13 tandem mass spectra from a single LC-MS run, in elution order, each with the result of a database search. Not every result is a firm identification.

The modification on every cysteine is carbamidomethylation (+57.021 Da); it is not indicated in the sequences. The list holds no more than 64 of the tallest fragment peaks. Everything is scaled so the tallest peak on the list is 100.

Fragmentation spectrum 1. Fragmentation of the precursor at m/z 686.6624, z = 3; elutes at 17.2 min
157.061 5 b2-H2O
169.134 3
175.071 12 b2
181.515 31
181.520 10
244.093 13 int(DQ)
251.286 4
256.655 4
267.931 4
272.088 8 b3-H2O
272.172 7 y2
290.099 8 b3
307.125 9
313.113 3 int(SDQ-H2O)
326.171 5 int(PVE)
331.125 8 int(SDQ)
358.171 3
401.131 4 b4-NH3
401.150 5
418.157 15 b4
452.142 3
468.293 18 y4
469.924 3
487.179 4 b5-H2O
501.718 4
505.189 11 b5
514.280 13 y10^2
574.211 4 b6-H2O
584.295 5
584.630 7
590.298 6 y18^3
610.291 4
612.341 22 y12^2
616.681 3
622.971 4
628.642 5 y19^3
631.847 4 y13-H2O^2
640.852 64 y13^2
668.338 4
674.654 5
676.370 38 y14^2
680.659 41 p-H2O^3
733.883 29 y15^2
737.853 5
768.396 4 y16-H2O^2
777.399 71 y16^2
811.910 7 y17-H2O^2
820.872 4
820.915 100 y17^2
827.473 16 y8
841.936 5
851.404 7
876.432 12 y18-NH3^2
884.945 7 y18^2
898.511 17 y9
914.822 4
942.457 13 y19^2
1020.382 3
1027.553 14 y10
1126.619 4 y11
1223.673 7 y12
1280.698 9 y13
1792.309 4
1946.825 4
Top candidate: SSDQSSDAGPVEAGSSKPVPR
Confidence in the match: very strong, 99%
Molecular formula: C83H136N26O35

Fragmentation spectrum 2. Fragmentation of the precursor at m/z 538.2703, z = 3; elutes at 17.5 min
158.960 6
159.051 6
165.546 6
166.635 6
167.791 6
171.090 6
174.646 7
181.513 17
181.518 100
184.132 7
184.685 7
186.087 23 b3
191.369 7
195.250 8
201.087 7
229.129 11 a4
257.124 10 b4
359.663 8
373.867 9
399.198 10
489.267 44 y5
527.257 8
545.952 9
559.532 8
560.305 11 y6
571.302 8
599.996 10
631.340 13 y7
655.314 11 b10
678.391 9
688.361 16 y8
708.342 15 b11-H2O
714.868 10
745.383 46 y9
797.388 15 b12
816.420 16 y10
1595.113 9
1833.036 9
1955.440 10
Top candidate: GGAAGGGAVGAAAGGAAPASSK
Confidence in the match: strong, 90%
Molecular formula: C65H109N23O25

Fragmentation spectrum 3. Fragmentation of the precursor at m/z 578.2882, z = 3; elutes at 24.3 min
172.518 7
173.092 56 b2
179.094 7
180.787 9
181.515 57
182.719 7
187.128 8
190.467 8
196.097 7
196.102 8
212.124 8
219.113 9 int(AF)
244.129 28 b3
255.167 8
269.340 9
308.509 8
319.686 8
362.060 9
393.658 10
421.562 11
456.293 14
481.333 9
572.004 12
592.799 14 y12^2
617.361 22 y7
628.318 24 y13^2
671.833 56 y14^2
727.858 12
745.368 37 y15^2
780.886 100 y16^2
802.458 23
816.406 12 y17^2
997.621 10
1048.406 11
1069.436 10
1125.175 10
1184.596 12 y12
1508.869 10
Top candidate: TAAFSADSEHVVGATAAK
Confidence in the match: strong, 90%
Molecular formula: C74H117N21O27

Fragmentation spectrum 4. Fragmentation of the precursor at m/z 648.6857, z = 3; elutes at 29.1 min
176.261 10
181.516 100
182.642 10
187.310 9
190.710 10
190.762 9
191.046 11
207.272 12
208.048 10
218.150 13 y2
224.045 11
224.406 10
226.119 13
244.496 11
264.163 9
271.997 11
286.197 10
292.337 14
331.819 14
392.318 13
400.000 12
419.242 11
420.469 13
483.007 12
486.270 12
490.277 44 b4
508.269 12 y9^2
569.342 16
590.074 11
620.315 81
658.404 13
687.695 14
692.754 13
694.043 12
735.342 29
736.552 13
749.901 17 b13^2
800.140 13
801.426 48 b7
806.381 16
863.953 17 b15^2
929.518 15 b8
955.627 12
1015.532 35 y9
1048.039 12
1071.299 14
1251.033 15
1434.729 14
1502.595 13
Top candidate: RYAVPVDKPLTEEVEAK
Confidence in the match: strong, 90%
Molecular formula: C87H142N22O28

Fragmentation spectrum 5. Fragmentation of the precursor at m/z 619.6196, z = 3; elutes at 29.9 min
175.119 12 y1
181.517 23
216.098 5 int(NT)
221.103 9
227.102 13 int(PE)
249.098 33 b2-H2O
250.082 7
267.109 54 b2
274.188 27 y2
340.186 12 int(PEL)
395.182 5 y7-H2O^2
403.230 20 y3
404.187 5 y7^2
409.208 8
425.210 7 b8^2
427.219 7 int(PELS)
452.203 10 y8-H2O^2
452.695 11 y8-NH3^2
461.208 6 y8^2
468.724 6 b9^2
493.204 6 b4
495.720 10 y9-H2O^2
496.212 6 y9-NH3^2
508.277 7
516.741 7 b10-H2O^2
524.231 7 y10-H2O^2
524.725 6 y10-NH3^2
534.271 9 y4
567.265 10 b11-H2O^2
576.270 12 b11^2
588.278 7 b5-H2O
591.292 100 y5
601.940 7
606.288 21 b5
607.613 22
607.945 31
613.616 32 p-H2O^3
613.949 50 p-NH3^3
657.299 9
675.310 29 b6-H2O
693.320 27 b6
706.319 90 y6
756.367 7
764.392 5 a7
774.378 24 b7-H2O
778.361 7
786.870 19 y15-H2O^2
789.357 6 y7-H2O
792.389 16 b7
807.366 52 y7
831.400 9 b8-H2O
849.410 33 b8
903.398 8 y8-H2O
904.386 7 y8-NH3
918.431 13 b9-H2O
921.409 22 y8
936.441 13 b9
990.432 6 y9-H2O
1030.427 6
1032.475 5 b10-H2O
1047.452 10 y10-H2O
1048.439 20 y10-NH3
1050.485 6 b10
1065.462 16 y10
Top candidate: EHPELSVGSNTDGMEVR
Confidence in the match: very strong, 99%
Molecular formula: C75H121N23O30S

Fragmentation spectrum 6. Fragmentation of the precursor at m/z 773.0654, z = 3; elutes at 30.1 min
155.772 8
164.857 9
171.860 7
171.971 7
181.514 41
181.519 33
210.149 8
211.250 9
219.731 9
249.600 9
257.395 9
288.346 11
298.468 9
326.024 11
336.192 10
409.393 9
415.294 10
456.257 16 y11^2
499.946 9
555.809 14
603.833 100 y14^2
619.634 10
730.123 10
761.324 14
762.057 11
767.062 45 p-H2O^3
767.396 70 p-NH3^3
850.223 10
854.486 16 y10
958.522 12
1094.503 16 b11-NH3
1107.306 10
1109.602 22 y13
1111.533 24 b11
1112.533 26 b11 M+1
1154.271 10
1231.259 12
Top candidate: QGSMANRPPATPPTGPGAGGLAGVR
Confidence in the match: weak, 60%

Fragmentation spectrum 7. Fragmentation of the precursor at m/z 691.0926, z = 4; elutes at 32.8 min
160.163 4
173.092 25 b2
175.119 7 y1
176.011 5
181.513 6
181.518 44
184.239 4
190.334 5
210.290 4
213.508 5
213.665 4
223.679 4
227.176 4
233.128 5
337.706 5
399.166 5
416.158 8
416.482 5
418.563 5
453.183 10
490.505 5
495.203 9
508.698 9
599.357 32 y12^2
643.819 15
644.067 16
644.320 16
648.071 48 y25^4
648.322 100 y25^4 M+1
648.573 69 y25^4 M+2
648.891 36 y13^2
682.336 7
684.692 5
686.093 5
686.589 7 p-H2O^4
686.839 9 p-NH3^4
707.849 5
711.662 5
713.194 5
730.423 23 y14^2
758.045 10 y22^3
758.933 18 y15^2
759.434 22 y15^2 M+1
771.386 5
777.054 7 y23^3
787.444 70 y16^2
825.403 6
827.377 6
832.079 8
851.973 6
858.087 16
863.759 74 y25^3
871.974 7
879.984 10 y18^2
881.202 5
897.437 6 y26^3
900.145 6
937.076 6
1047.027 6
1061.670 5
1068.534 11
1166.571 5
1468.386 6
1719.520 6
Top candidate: ATPYGHCTDGQGGYVARPLSGSAVALR
Confidence in the match: strong, 90%
Molecular formula: C118H185N37O38S

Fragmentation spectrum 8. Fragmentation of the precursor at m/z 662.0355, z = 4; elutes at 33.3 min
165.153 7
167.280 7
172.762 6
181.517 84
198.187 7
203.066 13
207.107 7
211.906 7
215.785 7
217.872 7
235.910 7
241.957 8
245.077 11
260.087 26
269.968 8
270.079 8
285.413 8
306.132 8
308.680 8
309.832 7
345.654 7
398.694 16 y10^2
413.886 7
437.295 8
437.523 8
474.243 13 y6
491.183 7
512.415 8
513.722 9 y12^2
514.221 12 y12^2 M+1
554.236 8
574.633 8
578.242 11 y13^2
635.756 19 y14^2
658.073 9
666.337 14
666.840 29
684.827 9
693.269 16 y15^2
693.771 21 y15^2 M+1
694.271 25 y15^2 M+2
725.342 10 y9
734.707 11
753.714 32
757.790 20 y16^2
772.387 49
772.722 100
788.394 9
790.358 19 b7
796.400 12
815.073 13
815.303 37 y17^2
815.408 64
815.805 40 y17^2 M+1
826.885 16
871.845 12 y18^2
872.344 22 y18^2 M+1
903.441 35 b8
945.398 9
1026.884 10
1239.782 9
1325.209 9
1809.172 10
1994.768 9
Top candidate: KVMQDMGLLDEDDEDDAGGHGGAGGR
Confidence in the match: strong, 90%
Molecular formula: C104H165N33O44S2

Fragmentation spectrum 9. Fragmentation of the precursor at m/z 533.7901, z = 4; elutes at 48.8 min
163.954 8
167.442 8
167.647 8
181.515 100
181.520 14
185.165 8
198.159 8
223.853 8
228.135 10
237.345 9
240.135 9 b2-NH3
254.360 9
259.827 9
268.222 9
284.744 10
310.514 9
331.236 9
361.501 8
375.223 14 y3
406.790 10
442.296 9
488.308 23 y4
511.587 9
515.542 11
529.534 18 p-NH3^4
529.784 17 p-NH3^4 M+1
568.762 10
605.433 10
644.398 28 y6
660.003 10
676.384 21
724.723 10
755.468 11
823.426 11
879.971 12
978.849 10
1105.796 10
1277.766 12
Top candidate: KQEYEHLFKDVAGVLVEK
Confidence in the match: weak, 60%

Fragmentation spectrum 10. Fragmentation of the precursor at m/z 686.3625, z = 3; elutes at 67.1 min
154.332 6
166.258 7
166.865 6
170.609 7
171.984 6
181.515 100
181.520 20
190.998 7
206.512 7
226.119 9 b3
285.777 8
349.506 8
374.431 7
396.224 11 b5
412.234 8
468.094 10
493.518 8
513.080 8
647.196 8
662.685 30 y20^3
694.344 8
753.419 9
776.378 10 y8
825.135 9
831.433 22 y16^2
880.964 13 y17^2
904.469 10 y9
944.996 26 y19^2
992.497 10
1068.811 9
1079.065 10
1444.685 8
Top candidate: APGAVDTLVSELKGAVDTGEK
Confidence in the match: strong, 90%
Molecular formula: C88H149N23O33

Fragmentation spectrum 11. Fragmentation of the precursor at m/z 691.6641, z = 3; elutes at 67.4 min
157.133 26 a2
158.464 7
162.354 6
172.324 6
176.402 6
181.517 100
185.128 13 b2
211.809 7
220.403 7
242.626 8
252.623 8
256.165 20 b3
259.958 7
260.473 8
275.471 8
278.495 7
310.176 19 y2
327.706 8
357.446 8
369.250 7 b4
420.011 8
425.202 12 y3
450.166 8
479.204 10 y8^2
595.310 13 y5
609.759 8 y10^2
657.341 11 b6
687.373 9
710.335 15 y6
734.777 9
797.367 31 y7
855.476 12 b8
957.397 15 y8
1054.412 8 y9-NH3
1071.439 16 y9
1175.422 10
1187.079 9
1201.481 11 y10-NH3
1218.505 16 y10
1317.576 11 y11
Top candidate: ALAIQCVVFNCSDGLDYK
Confidence in the match: very strong, 99%
Molecular formula: C90H141N23O29S2

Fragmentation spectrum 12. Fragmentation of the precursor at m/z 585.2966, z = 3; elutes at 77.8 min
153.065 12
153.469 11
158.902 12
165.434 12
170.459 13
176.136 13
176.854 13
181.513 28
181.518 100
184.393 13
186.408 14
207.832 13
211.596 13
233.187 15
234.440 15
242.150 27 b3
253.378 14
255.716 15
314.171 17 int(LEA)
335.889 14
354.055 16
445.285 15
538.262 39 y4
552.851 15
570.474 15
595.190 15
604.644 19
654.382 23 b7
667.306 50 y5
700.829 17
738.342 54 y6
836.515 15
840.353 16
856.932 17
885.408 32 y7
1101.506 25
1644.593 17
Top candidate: GALLEAVSQFAEAEYR
Confidence in the match: strong, 90%
Molecular formula: C78H120N20O26

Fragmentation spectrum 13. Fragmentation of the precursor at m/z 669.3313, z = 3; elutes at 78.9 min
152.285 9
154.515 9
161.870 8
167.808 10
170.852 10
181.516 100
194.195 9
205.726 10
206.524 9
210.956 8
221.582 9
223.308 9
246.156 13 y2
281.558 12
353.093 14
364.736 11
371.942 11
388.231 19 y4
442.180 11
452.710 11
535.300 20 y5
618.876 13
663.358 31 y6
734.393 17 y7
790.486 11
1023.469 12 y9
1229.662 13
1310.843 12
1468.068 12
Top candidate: LGVVADLWECEAQFAAAR
Confidence in the match: strong, 90%
Molecular formula: C89H136N24O27S

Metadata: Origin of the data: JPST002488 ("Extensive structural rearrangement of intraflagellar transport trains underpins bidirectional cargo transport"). Origin (species): Chlamydomonas reinhardtii. Cleaved with trypsin. MS instrument: Orbitrap Eclipse.